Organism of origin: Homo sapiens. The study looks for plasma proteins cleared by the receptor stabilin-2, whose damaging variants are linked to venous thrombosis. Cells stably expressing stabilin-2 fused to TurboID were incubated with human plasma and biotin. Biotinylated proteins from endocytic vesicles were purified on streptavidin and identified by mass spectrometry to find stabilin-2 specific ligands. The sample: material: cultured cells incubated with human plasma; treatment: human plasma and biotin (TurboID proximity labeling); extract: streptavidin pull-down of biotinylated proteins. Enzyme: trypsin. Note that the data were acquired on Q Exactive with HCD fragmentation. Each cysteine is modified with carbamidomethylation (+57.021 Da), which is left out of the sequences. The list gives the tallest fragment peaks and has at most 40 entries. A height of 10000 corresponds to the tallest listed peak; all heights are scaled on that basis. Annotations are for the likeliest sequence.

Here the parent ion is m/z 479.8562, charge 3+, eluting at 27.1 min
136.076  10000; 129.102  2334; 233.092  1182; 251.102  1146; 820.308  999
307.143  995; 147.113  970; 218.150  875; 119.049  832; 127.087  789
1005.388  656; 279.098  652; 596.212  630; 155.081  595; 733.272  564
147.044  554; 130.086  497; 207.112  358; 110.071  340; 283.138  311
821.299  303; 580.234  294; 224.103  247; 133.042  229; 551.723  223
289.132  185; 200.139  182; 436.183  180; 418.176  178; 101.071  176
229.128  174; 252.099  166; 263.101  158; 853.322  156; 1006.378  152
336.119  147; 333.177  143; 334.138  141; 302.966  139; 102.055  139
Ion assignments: 101.071: imm. Q | 102.055: imm. E | 110.071: imm. H | 127.087: int(GP-28) | 129.102: y1-18 | 130.086: y1-17 | 133.042: imm. C(cam) | 136.076: imm. Y | 147.113: y1 | 155.081: int(GP) | 251.102: a2 | 279.098: b2 | 283.138: int(PGQ) | 289.132: y2-18 | 307.143: y2 | 336.119: b3 | 418.176: y3-18 | 436.183: y3 | 551.723: y9^2+ | 580.234: y10^2+ | 596.212: y4 | 733.272: y5 | 820.308: y6 | 1005.388: y8
Top candidate: YDGPGQSHCECK
Posterior probability: 0.99
Not ruled out: none in contention
Calculated mass: 1436.5449 Da | Mass error: +1.3 ppm | Share of listed intensity explained: 80% | Cleavages seen: 9 of 11 | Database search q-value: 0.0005 | Protein: Stabilin-2 (STAB2, Q8WWQ8)